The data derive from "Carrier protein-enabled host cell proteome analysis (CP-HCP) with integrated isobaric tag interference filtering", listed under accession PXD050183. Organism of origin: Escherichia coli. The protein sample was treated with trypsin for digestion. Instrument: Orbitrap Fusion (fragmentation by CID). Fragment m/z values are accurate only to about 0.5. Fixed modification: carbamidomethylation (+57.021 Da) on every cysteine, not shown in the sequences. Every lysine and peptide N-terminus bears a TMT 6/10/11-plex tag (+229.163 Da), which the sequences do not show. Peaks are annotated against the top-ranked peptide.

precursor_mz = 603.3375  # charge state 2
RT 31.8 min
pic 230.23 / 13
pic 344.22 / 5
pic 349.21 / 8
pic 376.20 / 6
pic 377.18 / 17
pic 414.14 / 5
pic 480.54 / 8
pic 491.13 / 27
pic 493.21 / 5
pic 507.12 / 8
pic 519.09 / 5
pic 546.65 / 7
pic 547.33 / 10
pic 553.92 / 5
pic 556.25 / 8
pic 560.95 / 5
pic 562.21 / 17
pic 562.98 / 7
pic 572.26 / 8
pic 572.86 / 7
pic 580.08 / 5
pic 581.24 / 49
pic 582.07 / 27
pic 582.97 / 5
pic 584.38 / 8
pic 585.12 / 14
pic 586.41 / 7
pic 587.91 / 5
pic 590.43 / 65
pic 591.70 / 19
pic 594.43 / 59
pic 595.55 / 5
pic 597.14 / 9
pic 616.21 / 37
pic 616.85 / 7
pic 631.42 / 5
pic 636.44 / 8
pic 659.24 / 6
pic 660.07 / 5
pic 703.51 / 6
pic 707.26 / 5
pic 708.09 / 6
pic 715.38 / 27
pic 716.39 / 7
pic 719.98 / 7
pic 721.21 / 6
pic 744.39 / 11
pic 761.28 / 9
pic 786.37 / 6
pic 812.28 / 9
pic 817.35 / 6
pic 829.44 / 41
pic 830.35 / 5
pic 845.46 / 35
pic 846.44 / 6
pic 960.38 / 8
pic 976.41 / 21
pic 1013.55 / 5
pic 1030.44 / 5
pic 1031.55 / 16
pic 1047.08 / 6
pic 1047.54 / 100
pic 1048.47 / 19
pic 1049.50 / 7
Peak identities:
- a(1), 349.21
- b(1), 377.18
- b(2), 491.13
- a(3), 562.21
- b(3)-H2O, 572.26
- b(3), 590.43
- prec-H2O++, 594.43
- y(5), 616.21
- y(6), 715.38
- b(5), 744.39
- y(7), 829.44
- y(7) isotope, 830.35
- b(6), 845.46
- b(6) isotope, 846.44
- b(7)-H2O, 1013.55
- b(7), 1031.55
Sequence: FNVPGTWR
Assignment confidence: 99%
Precursor mass error: +4.0 ppm | Explained intensity: 42% | Cleavages seen: 6 of 7 | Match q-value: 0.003